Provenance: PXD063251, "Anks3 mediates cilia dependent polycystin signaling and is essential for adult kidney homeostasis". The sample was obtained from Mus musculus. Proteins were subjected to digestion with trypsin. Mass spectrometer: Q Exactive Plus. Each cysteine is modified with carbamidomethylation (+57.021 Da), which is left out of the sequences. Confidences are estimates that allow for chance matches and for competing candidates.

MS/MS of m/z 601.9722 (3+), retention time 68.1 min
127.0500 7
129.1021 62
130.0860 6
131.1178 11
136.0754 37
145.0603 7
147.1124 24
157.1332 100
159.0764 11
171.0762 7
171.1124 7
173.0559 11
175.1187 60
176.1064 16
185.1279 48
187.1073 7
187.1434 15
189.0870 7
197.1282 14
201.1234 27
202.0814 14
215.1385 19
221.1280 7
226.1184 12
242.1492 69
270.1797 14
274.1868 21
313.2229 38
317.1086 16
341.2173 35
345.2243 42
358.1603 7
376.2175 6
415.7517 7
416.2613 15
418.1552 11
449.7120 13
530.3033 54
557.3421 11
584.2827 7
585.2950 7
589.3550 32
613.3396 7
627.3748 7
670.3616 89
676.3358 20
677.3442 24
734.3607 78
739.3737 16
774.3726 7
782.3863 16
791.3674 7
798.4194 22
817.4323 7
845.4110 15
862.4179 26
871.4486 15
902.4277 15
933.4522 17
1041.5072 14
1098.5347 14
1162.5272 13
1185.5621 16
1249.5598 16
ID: AIGVLTSGGDAQGM(+15.99)NAAVR - 99%
Modifications: oxidation on M14 | Elemental formula: C73H126N24O27S | Calculated monoisotopic mass: 1802.8945 Da | Share of listed intensity explained: 68% | Bonds covered: 14 of 18
Peak annotations: y1 at 175.12; y2 at 274.19; y3 at 345.22; y4 at 416.26; y5 at 530.30; y6 at 677.34; y7 at 734.36; y8 at 862.42; y9 at 933.45; y12 at 1162.53; y13 at 1249.56; b2 at 185.13; b3 at 242.15; b4 at 341.22; b10 at 871.45; y6-CH4SO at 613.34; y7-CH4SO at 670.36; y8-CH4SO at 798.42; y11-CH4SO at 1041.51; y13-CH4SO at 1185.56; a2 at 157.13; a4 at 313.22; int. SG-H2O at 127.05; int. SG at 145.06; int. TS-H2O at 171.08; int. IG at 171.11; int. GD at 173.06; int. LT-CO at 187.14; int. TS at 189.09; int. LT-H2O at 197.13; int. SGG at 202.08; int. LT at 215.14; int. IGV at 270.18; int. SGGD at 317.11